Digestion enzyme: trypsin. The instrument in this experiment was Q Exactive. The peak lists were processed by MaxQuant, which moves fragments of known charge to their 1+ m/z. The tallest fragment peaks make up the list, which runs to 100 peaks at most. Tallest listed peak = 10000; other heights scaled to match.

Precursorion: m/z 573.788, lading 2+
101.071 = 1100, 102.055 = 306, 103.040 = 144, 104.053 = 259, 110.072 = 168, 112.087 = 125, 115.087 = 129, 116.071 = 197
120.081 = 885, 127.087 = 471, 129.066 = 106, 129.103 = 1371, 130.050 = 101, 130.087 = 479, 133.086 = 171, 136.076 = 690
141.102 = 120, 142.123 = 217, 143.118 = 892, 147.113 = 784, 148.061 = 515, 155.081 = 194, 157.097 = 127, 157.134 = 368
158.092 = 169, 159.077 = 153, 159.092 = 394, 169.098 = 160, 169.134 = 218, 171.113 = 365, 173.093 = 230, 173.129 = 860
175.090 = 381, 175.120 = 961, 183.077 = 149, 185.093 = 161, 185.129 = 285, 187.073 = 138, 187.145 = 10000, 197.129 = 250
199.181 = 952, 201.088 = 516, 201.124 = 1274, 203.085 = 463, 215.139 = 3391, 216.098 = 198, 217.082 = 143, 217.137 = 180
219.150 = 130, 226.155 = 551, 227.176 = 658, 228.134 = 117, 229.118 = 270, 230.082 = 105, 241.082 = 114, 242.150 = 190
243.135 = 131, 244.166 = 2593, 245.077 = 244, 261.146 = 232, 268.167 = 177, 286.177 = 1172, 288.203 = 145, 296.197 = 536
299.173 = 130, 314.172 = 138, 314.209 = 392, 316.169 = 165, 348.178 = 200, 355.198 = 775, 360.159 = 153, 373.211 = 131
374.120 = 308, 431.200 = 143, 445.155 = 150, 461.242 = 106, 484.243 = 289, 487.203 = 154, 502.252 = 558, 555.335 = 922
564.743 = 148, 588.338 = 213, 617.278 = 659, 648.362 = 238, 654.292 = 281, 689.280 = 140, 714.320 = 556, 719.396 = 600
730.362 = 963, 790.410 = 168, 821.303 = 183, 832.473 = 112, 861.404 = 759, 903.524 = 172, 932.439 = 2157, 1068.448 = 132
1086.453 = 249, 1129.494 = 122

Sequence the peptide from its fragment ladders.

The 2+ precursor ion, m/z 573.788, has neutral mass 1145.561 Da.

y ladder (C-terminus first), start = water + proton (19.018):
y1 147.113: +128.095 = K
y2 244.166: +97.053 = P
y3 373.211: +129.045 = E
y4 502.252: +129.041 = E
y5 617.278: +115.026 = D
y6 730.362: +113.084 = L/I
y7 861.404: +131.042 = M
y8 932.439: +71.035 = A
Intact peptide (MH+) less the final y ion: 214.13 = a gap that fits L/I + T (order open)

The b-ion series, read from the N-terminus, with a start of 1.007 (one proton):
b2 215.139: +214.132 = a gap that fits L/I + T (order open)
b3 286.177: +71.038 = A

These steps get as far as {214.132}AMLDEEPK, leaving the gaps open. Mass does not tell L from I, so L stands for either.

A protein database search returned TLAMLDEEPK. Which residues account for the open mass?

214.132 = TL (calculated 214.132)
Calculated mass 1145.564 Da; observed 1145.561 Da.

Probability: 99%
Matched peaks:
a2: 187.145
b2: 215.139
y2: 244.166
y8: 932.439
y1-H2O: 129.103
internal-LD-CO: 201.124
b3: 286.177
y6: 730.362
y1: 147.113
y3-H2O: 355.198
y7: 861.404
y5: 617.278
y4: 502.252
y2-H2O: 226.155
y1-NH3: 130.087
internal-AM: 203.085
internal-AM-CO: 175.090
internal-LA-CO: 157.134
internal-DEE: 374.120
immonium E: 102.055
y4-H2O: 484.243
internal-LA: 185.129
internal-LD: 229.118
immonium M: 104.053
b2-H2O: 197.129
internal-DE: 245.077
b3-H2O: 268.167
internal-LAM: 316.169
internal-LDEE: 487.203
internal-MLD: 360.159
internal-DE-CO: 217.082
y3: 373.211